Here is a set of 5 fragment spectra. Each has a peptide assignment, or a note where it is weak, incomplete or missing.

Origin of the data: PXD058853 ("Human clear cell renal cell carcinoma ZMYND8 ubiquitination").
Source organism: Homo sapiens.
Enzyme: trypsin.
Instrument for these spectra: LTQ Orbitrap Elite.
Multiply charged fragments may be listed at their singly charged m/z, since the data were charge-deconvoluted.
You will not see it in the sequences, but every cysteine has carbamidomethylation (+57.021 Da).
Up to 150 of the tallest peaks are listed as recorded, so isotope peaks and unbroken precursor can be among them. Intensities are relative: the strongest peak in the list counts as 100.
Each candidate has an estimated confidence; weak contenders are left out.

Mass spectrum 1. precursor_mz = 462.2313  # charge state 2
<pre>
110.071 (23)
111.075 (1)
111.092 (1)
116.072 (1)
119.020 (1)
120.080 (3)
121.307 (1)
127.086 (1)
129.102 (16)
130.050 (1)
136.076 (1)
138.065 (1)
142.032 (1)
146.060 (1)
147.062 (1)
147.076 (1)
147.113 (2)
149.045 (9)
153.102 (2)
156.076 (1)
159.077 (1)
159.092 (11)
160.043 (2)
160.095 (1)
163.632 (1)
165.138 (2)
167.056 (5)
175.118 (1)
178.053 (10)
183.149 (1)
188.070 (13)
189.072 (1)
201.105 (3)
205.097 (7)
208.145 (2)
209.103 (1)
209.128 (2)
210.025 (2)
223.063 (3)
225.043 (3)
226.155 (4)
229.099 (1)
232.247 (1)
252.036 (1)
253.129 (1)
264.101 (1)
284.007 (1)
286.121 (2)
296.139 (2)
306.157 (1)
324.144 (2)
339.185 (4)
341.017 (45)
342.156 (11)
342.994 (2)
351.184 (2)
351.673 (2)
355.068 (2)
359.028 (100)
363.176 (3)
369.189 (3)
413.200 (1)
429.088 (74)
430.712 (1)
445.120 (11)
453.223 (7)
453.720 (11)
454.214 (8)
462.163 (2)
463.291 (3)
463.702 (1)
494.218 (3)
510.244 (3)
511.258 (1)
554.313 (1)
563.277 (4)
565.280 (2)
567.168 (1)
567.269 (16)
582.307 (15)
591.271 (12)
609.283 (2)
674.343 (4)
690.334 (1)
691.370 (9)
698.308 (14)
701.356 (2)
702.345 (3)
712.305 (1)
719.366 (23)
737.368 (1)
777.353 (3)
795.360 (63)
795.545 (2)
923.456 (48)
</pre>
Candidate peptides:
- KPMGPAHW (confidence 0.99)
PTMs: none | Molecular formula: C43H62N12O9S | Calculated monoisotopic mass: 922.4483 Da | Mass error: -0.3 ppm | Matched intensity: 46% | Order taken from the database: P5-A6
Annotated peaks: [(795.360, "y7"), (923.456, "parent"), (719.366, "b7"), (110.071, "H immonium"), (567.269, "y5"), (582.307, "b6"), (698.308, "y6"), (591.271, "internal-PMGPAH"), (342.156, "y2"), (453.720, "parent-NH3 2+"), (159.092, "W immonium"), (691.370, "a7"), (454.214, "internal-PMGPA"), (205.097, "y1"), (453.223, "parent-H2O 2+"), (226.155, "b2"), (339.185, "b3-H2O"), (510.244, "y4"), (363.176, "internal-GPAH"), (702.345, "b7-NH3"), (565.280, "b6-NH3"), (208.145, "b2-H2O"), (701.356, "b7-H2O"), (351.673, "b7-NH3 2+"), (286.121, "internal-PMG"), (351.184, "b7-H2O 2+"), (324.144, "y2-H2O"), (209.128, "b2-NH3"), (306.157, "internal-PAH"), (111.075, "H immonium 13C"), (554.313, "a6"), (160.095, "W immonium 13C")]

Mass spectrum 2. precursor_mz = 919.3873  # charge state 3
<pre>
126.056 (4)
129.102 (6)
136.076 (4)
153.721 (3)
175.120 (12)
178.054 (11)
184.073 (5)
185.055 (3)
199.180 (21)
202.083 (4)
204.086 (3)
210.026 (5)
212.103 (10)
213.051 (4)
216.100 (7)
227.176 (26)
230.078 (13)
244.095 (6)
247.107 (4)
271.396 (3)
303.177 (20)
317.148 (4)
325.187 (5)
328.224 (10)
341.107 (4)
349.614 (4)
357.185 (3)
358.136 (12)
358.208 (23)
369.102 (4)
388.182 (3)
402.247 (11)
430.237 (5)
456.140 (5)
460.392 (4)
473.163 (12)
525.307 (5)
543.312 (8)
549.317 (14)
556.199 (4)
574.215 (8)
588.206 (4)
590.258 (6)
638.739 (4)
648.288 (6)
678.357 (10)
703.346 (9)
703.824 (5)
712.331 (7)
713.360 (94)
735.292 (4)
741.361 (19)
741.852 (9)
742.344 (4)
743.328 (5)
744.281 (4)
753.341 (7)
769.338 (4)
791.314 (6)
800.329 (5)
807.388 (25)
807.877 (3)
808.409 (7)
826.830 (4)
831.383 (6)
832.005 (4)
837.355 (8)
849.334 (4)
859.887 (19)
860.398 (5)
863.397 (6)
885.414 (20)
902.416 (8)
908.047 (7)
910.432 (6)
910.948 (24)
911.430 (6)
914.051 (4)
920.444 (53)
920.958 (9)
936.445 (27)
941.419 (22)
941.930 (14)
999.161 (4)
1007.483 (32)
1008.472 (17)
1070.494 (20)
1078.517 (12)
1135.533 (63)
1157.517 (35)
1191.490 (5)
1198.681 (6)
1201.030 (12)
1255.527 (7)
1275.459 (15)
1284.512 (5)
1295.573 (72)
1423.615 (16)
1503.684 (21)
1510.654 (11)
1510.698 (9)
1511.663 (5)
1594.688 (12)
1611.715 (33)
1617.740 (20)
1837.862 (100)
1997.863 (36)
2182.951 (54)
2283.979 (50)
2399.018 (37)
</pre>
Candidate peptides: unknown

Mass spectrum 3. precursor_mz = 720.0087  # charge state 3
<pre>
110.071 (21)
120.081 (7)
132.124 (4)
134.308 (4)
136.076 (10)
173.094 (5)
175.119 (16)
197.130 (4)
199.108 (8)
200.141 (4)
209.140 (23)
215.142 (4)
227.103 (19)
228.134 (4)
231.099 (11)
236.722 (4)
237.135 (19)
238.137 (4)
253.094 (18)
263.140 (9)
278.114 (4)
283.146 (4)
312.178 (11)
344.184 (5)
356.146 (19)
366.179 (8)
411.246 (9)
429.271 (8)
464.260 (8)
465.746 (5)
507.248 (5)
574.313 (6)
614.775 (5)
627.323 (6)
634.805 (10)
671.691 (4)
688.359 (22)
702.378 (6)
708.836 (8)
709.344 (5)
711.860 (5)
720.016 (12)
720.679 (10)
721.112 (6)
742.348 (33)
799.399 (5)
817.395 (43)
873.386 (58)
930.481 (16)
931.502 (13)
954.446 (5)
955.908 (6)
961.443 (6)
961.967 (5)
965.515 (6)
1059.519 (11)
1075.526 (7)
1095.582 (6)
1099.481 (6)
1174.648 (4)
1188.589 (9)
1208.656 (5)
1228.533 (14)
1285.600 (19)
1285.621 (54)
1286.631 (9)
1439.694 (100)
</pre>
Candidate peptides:
- HVINYDMPEEIENYVHR (confidence 0.99)
PTMs: none | Molecular formula: C95H140N26O30S | Calculated monoisotopic mass: 2156.9949 Da | Mass error: +4.3 ppm | Matched intensity: 62% | Order taken from the database: H1-V2, I3-N4
Annotated peaks: [(873.386, "b7"), (1285.621, "y10"), (817.395, "y6"), (742.348, "b6"), (209.140, "a2"), (688.359, "y5"), (110.071, "H immonium"), (356.146, "internal-PEE"), (227.103, "internal-PE"), (237.135, "b2"), (175.119, "y1"), (930.481, "y7"), (1228.533, "b10"), (1059.519, "y8"), (312.178, "y2"), (136.076, "Y immonium"), (634.805, "y10-NH3 2+"), (263.140, "internal-YV"), (1286.631, "y10 13C"), (1188.589, "y9"), (411.246, "y3"), (464.260, "b4"), (199.108, "internal-PE-CO"), (708.836, "y11 2+"), (961.443, "y15 2+"), (574.313, "y4"), (1099.481, "b9"), (627.323, "b5"), (614.775, "b10 2+"), (709.344, "y11 2+ 13C"), (465.746, "y7 2+"), (799.399, "y6-H2O"), (200.141, "internal-IN-CO"), (228.134, "internal-IN"), (238.137, "b2 13C"), (278.114, "internal-NY")]

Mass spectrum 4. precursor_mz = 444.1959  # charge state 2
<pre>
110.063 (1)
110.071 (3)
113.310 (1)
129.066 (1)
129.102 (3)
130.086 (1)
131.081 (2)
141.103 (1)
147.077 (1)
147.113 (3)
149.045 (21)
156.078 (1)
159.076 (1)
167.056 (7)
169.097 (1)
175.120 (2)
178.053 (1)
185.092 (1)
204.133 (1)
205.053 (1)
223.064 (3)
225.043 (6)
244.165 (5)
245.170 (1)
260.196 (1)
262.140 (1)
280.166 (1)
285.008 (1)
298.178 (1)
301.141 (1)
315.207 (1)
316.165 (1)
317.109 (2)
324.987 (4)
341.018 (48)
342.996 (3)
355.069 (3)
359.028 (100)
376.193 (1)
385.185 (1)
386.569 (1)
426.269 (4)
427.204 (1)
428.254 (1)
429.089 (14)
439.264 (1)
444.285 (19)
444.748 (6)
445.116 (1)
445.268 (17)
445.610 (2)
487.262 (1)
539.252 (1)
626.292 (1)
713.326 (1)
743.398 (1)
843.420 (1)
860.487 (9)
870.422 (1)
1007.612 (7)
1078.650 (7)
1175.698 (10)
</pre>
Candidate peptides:
- SSSSYGSGR (confidence 0.30)
- other (confidence 0.70)
Annotated peaks: [(175.120, "y1"), (713.326, "y7"), (376.193, "y4"), (626.292, "y6"), (147.077, "a2"), (539.252, "y5")]

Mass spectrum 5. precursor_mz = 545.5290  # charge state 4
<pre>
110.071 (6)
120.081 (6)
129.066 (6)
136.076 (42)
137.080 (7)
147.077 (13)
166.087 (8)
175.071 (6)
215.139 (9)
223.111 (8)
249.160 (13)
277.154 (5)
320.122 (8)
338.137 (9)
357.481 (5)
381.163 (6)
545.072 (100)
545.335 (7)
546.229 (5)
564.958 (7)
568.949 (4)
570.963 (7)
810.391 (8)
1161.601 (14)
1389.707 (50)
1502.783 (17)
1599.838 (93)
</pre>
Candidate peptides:
- SSYLEPLDLTHIHFNQHK (confidence 0.90)
PTMs: none | Molecular formula: C99H147N27O29 | Calculated monoisotopic mass: 2178.0858 Da | Mass error: +0.5 ppm | Matched intensity: 65% | Order taken from the database: L4-E5, D8-L9, T10-I12, H13-K18
Annotated peaks: [(1599.838, "y13"), (1389.707, "y11"), (136.076, "Y immonium"), (1502.783, "y12"), (1161.601, "y9"), (147.077, "a2"), (249.160, "internal-YL-CO"), (338.137, "b3"), (215.139, "internal-LT"), (810.391, "y6"), (320.122, "b3-H2O"), (137.080, "Y immonium 13C"), (120.081, "F immonium"), (110.071, "H immonium"), (175.071, "b2"), (277.154, "internal-YL")]